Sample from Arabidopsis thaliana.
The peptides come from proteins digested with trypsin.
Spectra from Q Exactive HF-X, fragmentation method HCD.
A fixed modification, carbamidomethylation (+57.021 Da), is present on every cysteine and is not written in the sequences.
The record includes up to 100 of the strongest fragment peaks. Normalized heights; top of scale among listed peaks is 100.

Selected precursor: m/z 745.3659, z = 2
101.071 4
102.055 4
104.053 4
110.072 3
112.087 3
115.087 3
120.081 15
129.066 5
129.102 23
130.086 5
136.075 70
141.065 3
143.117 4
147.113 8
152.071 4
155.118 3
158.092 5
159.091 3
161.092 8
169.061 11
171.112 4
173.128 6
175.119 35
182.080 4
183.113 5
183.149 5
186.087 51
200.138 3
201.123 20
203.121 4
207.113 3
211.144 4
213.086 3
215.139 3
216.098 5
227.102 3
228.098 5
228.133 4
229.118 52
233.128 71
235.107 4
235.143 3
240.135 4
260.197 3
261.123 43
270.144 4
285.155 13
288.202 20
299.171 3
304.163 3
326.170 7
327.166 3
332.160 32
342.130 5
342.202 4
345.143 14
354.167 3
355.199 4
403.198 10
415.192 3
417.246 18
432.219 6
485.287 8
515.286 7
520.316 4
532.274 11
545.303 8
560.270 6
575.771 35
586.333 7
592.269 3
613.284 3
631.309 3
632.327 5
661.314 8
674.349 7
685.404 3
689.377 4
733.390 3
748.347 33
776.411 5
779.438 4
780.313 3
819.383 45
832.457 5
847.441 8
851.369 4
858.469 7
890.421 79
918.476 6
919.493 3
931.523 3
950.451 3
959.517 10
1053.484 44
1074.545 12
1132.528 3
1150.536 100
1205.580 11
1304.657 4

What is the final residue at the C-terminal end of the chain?
It is arginine (R).

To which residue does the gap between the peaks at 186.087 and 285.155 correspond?
The gap comes to 99.068. The residue that fits is valine (V), residue mass 99.068.

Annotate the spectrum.
175.119 y1; 304.163 y2; 432.219 y3; 545.303 y4; 674.349 y5; 858.469 y7; 959.517 y8; 1074.545 y9; 1205.580 y10; 1304.657 y11; 186.087 b2; 285.155 b3; 415.192 y3-NH3; 169.061 b2-NH3; 158.092 a2; 101.071 Q immonium; 102.055 E immonium; 104.053 M immonium; 112.087 R-NH3 immonium

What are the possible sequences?
#1 GQVMDTLAEIQER: 99%

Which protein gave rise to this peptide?
Syntaxin-132 (SYP132, Q8VZU2), residues 198 to 210; it is shared, with other genes numbering 1.

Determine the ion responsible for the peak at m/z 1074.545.
m/z 1074.545 is labelled y9, which refers to the last 9 residues (DTLAEIQER), charge 1+.